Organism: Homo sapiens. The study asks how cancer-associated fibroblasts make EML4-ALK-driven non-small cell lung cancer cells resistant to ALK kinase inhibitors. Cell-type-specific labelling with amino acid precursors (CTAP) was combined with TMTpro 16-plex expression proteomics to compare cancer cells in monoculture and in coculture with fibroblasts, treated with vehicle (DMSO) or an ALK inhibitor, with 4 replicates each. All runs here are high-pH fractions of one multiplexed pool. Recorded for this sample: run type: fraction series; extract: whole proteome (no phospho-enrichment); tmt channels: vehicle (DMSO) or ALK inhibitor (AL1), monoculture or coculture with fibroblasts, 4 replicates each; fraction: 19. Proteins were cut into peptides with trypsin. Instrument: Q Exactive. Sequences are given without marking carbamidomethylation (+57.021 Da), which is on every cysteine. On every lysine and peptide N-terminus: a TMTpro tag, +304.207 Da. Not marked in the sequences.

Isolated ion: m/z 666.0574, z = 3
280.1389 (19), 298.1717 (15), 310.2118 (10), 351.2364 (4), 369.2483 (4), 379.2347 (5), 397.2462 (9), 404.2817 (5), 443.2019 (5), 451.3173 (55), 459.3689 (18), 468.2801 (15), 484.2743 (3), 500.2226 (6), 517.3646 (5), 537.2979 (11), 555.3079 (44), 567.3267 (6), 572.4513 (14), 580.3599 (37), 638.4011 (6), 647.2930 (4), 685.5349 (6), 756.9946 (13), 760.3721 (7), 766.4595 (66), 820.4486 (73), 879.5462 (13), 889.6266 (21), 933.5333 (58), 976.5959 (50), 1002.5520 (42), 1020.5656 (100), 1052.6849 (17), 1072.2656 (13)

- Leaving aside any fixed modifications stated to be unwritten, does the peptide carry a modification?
  No, there is none to report.

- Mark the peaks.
  451.32 [y1], 580.36 [y2], 766.46 [y4], 879.55 [y5], 976.60 [y6], 468.28 [b1], 555.31 [b2], 820.45 [b5], 933.53 [b6], 1020.57 [b7], 537.30 [b2-H2O], 1002.55 [b7-H2O], 310.21 [PLV internal], 379.23 [PPAI internal], 397.25 [SPLV internal]

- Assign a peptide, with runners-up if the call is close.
  1. YSPPAISPLVSEK - 99%